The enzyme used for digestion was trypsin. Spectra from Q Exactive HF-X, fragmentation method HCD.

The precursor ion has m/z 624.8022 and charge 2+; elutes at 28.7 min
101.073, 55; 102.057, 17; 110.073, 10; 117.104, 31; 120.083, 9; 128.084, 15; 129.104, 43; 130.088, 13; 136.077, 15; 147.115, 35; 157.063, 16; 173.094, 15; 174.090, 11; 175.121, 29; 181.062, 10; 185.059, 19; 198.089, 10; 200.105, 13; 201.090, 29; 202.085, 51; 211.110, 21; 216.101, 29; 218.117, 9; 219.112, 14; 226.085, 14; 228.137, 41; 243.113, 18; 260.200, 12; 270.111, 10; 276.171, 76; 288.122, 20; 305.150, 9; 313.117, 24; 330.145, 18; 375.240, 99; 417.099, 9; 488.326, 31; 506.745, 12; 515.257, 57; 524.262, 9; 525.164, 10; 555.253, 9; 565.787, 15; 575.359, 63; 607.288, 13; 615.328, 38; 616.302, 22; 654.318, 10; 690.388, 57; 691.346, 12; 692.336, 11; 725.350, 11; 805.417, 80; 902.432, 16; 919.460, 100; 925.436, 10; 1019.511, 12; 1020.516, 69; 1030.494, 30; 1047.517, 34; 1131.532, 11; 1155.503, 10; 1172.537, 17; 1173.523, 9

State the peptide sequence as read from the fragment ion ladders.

Precursor (2+) at m/z 624.8022: neutral mass 1247.590 Da.

y ladder, read from the C-terminal end, beginning with water plus a proton (19.018):
y1 175.121: +156.103 = R
y2 276.171: +101.050 = T
y3 375.240: +99.069 = V
y4 488.326: +113.086 = L/I
y5 575.359: +87.033 = S
y6 690.388: +115.029 = D
y7 805.417: +115.029 = D
y8 919.460: +114.043 = N
y9 1047.517: +128.057 = Q
The whole peptide (MH+) lies 201.08 above the last y ion, matching possibly N + S (order not shown)

b series read N-terminus first; origin at a proton (1.007):
b2 202.085: +201.078 = possibly N + S (order not shown)
b3 330.145: +128.060 = Q

What the steps support is [201.078 Da]QNDDSLVTR; they leave the rest open. Read L as L or I.

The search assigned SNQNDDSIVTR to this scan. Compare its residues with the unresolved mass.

201.078: SN, 201.075 by calculation
Its calculated mass is 1247.574 Da, and the precursor gives 1247.590.

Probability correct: 0.99
Annotated peaks: imm Q at 101.073, a2+ at 174.090, y1+ at 175.121, b2-NH3+ at 185.059, b2+ at 202.085, int. NQ at 243.113, y2+ at 276.171, b3-NH3+ at 313.117, b3+ at 330.145, y3+ at 375.240, y4+ at 488.326, y9-H2O++ at 515.257, y9++ at 524.262, y5+ at 575.359, y6+ at 690.388, y7+ at 805.417, y8-NH3+ at 902.432, y8+ at 919.460, y9-NH3+ at 1030.494, y9+ at 1047.517